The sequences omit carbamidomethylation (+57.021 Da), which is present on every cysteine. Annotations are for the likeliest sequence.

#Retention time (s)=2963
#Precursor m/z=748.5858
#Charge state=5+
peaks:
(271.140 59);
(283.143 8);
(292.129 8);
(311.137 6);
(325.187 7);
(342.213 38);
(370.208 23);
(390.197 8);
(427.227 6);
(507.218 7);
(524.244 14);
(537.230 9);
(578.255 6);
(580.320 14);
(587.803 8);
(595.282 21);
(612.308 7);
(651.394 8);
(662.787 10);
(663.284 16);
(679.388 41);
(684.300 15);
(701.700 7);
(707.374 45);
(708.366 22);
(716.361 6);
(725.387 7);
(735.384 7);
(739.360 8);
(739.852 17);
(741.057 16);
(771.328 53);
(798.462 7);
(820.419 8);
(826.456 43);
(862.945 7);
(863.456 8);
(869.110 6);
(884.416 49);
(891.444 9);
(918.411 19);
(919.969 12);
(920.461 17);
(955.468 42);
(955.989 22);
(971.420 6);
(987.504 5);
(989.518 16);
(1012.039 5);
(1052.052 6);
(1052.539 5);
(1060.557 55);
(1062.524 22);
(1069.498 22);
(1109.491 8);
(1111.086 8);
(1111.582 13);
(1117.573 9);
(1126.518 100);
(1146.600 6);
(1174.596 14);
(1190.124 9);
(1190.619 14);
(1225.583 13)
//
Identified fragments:
862.945: y16 2+
919.969: y17 2+
1012.039: y19 2+
1060.557: y20 2+
707.374: y20 3+
1111.086: y21 2+
741.057: y21 3+
1146.600: y22 2+
1190.124: y23 2+
580.320: b6
679.388: b7
826.456: b8
989.518: b9
1117.573: b10
1174.596: b11
587.803: b11 2+
1052.052: y20-NH3 2+
651.394: a7
798.462: a8
325.187: int PAGV
1111.582: y21 2+ isotope
1190.619: y23 2+ isotope
Sequence: RTPPAGVFYQGWSATPIANGSLGHDIHHPRGDAKK [90%]
PTMs: none | Elemental formula: C167H252N52O47 | Calculated mass: 3737.8927 Da | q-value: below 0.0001 | Order not fixed by the main ion series: R1-G6, I17-A18, G20-K35

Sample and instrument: The protein sample was treated with trypsin for digestion. Acquisition: HCD on Q Exactive HF-X.